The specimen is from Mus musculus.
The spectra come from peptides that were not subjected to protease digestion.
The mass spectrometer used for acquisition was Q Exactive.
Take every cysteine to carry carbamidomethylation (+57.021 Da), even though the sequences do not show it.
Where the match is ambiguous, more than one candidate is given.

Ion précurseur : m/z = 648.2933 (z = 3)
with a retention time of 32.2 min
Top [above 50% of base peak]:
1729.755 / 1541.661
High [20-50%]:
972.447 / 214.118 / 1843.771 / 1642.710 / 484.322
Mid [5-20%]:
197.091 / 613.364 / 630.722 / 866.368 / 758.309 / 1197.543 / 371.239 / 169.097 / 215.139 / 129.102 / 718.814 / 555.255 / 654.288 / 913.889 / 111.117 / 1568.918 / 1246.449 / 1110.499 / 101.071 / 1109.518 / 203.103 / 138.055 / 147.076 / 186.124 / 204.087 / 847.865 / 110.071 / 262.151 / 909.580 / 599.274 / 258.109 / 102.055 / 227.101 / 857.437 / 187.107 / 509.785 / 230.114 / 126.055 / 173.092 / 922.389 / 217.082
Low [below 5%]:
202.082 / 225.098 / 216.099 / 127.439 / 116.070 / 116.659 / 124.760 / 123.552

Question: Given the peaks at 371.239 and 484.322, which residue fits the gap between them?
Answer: A difference of 113.083 is observed; it matches leucine or isoleucine (L/I), residue mass 113.084.

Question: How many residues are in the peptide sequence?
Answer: Its length is 17 residues.

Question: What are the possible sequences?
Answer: VNSTSEESHDEDEIRPV (firm, 99%)

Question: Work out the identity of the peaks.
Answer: y15 = 1729.755; y13 = 1541.661; y8 = 972.447; b2 = 214.118; y16 = 1843.771; y14 = 1642.710; y4 = 484.322; b2-NH3 = 197.091; y5 = 613.364; y3 = 371.239; y2 = 215.139; y12-H2O++ = 718.814; y9++ = 555.255; y11-H2O++ = 654.288; y16-NH3++ = 913.889; y9 = 1109.518; y3++ = 186.124; imm(H) = 110.071; imm(E) = 102.055; y7 = 857.437; y16++ = 922.389; int. SE = 217.082; int. NS = 202.082; int. SH = 225.098

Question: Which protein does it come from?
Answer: Outer mitochondrial transmembrane helix translocase (Atad1, Q9D5T0), residues 315 to 331.